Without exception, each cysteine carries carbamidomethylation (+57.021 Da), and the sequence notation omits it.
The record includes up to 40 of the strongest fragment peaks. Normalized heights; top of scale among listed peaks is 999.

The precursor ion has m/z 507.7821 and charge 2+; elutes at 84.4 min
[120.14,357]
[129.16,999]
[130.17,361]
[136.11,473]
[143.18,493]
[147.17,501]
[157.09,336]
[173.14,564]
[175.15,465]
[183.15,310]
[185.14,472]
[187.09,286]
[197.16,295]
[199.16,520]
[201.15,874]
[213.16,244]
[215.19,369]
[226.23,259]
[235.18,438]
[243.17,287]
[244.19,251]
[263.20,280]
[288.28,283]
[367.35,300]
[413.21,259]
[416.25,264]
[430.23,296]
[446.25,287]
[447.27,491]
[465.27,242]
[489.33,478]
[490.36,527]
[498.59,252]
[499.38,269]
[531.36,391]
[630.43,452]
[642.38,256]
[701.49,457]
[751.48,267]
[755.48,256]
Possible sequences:
1. EALAVDLQR (0.99)
Molecular formula: C43H75N13O15; Calculated mass: 1013.5506 Da; Precursor error: -0.9 ppm; Bond coverage: 6 of 8; From protein: Rootletin-like coiled-coil domain-containing protein (A0A913X998); Species: Exaiptasia diaphana; Order not fixed by the main ion series: E1-A2, L7-Q8
Matched peaks: y1-18 = 157.09, a2 = 173.14, y1 = 175.15, b2-18 = 183.15, b2 = 201.15, y3 = 416.25, y4 = 531.36, y5 = 630.43, y6 = 701.49

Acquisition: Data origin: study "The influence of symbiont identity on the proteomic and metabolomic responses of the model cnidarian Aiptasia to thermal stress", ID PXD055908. Taxonomy: Exaiptasia diaphana. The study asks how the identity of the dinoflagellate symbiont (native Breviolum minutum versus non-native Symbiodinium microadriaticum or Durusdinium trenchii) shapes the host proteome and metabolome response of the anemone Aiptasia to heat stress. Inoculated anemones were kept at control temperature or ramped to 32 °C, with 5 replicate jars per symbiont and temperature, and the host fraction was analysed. Protease used: trypsin. How were the spectra acquired? On Orbitrap Fusion Lumos, using HCD. Fragment tolerance: 0.5 m/z.